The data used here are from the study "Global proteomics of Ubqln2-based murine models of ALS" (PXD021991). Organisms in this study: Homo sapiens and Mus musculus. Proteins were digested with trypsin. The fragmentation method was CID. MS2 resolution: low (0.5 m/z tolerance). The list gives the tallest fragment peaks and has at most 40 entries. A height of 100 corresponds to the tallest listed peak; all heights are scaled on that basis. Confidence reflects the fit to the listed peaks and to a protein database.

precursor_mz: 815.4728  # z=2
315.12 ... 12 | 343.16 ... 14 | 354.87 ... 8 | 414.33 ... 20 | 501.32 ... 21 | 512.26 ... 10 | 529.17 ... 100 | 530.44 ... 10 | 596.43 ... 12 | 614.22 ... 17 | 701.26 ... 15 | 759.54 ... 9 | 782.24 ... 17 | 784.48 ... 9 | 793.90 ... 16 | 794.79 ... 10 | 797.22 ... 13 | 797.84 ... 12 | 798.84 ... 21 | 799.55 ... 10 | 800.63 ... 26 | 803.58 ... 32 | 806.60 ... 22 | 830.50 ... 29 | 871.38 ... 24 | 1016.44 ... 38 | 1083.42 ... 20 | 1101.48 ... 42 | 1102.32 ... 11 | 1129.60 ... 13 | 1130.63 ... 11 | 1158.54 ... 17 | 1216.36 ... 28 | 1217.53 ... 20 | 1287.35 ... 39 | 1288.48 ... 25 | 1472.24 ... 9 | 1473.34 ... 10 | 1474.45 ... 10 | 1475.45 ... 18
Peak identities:
y5: 529.17
y8: 830.50
y10: 1016.44
y11: 1129.60
y12: 1216.36
y13: 1287.35
b1: 343.16
b2: 414.33
b3: 501.32
b4: 614.22
b5: 701.26
b6: 800.63
b7: 871.38
b9: 1101.48
b10: 1158.54
y5-NH3: 512.26
b4-H2O: 596.43
b6-H2O: 782.24
b9-H2O: 1083.42
a1: 315.12
p-H2O^2+: 806.60
b9 M+1: 1102.32
y11 M+1: 1130.63
y12 M+1: 1217.53
y13 M+1: 1288.48
Suggested sequence: [+229.1629]-LASISVATEGPVTR (confident, 99%)
Molecular formula: C68[13C]4H125N18[15N]O23
Calculated mass: 1628.9300 Da
Mass error: +0.6 ppm
Explained intensity: 75%
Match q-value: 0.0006
Protein match: Cortactin-binding protein 2 (Cttnbp2, B9EJA2)
Protein positions: 289-302
Precursor neutral mass: 1628.931 Da
Order not fixed by the main ion series: T8-E9, P11-R14